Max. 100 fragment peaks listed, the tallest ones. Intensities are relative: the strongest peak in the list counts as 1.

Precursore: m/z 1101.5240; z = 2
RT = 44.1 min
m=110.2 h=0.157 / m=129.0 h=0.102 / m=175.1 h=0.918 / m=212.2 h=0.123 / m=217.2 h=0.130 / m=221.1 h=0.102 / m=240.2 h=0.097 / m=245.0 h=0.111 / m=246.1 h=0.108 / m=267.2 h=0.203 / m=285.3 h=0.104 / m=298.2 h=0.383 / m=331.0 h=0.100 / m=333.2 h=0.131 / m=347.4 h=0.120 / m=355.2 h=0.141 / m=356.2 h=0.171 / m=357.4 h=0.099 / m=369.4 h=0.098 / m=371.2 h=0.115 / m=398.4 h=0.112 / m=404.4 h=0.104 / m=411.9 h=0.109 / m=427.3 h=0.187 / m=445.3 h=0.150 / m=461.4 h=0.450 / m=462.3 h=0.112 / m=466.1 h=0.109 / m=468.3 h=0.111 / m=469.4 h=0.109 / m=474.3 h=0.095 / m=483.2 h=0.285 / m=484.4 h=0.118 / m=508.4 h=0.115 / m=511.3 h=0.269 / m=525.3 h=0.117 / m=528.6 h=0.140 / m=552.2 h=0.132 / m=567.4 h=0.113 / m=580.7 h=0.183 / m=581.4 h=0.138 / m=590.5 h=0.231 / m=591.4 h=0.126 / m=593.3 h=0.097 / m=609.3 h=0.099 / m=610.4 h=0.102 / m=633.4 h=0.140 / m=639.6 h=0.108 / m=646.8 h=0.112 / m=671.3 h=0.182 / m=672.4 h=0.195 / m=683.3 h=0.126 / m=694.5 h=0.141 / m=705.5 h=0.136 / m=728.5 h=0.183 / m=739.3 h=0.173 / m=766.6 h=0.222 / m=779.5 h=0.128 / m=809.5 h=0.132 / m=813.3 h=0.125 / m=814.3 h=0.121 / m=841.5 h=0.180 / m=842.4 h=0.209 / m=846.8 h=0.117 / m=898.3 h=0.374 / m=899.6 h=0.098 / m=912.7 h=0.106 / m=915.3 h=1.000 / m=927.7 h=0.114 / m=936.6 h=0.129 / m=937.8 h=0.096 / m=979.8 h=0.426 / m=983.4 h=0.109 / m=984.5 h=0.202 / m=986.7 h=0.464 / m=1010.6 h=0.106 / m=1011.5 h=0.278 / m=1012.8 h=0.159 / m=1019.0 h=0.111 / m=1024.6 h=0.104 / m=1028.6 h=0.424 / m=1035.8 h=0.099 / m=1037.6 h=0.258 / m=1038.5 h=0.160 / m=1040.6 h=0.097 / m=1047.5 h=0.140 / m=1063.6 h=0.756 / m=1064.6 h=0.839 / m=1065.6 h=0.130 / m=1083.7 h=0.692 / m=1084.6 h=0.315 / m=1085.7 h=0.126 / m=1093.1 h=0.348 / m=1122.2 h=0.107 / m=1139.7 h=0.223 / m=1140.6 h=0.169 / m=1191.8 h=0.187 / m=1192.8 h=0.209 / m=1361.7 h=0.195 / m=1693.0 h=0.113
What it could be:
1. FPEHC(+57.02)GIGIKPC(+57.02)SEEGTKR (99%)
Formula: C93H148N28O30S2
Calculated monoisotopic mass: 2201.0358 Da
Precursor mass error: -1.0 ppm
Intensity explained: 33%
Bond coverage: 11 of 18
Observed mass: 2201.033 Da
Residues the ladder does not order: F1-P2, G6-I7, G8-I9, P11-E14, T17-K18
Annotated peaks: 110.2 Imm-H; 175.1 y1; 217.2 a2; 285.3 y2-H2O; 356.2 b3-H2O; 404.4 y3; 461.4 y4; 462.3 y4 iso1; 483.2 a4; 511.3 b4; 590.5 y5; 671.3 b5; 766.6 y14++; 841.5 b7; 915.3 y16++; 979.8 y17++; 1011.5 b9; 1063.6 y9; 1139.7 b10; 1140.6 b10 iso1; 1361.7 y12

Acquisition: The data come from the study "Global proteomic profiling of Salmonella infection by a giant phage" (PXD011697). Digestion protease: trypsin. The spectra were recorded on Orbitrap Fusion Lumos. MS2 resolution: low (0.5 m/z tolerance).